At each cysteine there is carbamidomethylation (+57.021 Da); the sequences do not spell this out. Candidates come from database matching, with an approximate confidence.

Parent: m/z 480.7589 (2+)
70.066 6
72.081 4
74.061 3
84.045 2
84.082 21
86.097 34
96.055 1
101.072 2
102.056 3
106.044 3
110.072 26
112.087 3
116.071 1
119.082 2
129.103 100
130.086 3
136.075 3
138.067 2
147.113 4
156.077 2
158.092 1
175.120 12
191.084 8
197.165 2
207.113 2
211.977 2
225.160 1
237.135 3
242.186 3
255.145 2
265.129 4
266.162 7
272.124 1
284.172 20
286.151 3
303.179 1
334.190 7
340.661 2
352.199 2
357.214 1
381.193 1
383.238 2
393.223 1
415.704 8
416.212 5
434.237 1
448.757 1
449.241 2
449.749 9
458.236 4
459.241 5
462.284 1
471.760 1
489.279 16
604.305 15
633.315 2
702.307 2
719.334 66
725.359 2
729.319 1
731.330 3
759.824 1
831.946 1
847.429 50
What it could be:
* IKDDSVQR - 0.99
Modifications: none
Precursor error: -0.4 ppm
Explained intensity: 48%
Bonds covered: 6 of 7
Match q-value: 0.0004
Protein's organism: Streptomyces rimosus
Peaks accounted for: 72.08 [immonium V], 84.05 [immonium Q-NH3], 84.08 [immonium K-NH3], 86.10 [immonium L/I], 101.07 [immonium Q], 112.09 [immonium R-NH3], 158.09 [y1-NH3], 175.12 [y1], 225.16 [b2-NH3], 242.19 [b2], 286.15 [y2-NH3], 303.18 [y2], 357.21 [b3], 415.70 [y7-NH3++], 489.28 [y4], 604.31 [y5], 702.31 [y6-NH3], 719.33 [y6], 847.43 [y7]

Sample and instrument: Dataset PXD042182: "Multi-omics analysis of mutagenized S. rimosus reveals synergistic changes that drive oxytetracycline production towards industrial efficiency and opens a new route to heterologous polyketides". Taxonomy: Streptomyces rimosus subsp. rimosus. Sample details: material: cells. Peptides were generated by digestion with trypsin. What were the spectra measured on? Q Exactive HF. Note that fragments of known charge are reported as if singly charged.